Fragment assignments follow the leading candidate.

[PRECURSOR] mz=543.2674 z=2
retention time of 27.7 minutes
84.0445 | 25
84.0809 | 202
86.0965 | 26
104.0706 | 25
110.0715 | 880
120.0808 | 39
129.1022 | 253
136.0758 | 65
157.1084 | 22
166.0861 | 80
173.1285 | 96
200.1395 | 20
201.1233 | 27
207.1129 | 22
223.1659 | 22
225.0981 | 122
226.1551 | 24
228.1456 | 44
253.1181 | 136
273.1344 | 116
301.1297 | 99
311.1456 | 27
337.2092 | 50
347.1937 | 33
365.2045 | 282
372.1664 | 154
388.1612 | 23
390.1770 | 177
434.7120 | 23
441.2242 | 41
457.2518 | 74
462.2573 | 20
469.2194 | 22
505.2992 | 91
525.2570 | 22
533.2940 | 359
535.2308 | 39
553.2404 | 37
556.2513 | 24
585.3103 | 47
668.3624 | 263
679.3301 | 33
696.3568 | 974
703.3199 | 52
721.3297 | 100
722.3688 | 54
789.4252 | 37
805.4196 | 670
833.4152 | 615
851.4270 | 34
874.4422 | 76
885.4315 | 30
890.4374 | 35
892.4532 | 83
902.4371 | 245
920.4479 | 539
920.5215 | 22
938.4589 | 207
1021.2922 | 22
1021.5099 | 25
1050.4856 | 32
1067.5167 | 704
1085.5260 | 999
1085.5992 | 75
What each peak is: 166.09 (y1 +F) | 253.12 (y2 +S) | 390.18 (y3 +H) | 553.24 (y4 +Y) | 721.33 (y6 +PA) | 228.15 (b2 +RA) | 365.20 (b3 +H) | 462.26 (b4 +P) | 533.29 (b5 +A) | 696.36 (b6 +Y) | 833.42 (b7 +H) | 920.45 (b8 +S) | 372.17 (y3-18) | 535.23 (y4-18) | 703.32 (y6-18) | 347.19 (b3-18) | 679.33 (b6-17) | 902.44 (b8-18) | 337.21 (a3) | 505.30 (a5) | 668.36 (a6) | 805.42 (a7) | 892.45 (a8) | 1085.53 (prec) | 225.10 (internal HS) | 273.13 (internal YH-28) | 301.13 (internal YH) | 388.16 (internal YHS) | 469.22 (internal HPAY) | 556.25 (internal PAYHS) | 110.07 (Imm-H) | 120.08 (Imm-F) | 136.08 (Imm-Y)
Sequence: RAHPAYHSF
Certainty: 0.99
Molecular formula: C50H68N16O12 | Theoretical neutral mass: 1084.5203 Da | Intensity explained: 76% | Cleavages seen: 7 of 8 | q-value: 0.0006 | Protein: Conserved oligomeric Golgi complex subunit 2 (COG2, Q14746) | Protein's organism: Homo sapiens | Order not fixed by the main ion series: R1-A2

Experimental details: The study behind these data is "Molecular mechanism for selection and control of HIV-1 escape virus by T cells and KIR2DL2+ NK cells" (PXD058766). The study covers Homo sapiens and Human immunodeficiency virus 1. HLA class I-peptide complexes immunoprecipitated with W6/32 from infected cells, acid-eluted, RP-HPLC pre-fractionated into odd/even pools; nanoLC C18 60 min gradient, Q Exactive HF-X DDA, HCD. The sample: strain: CD4.221-C*12:02; material: B lymphoblastoid cells; treatment: HIV-1 NL4-3 PolV472A infection; genotype: virus Pol V472A mutant; time: 3 days post infection; extract: HLA class I peptides (W6/32 immunoprecipitation); fraction: odd fraction pool. Which protease was used? None; the peptides were measured undigested.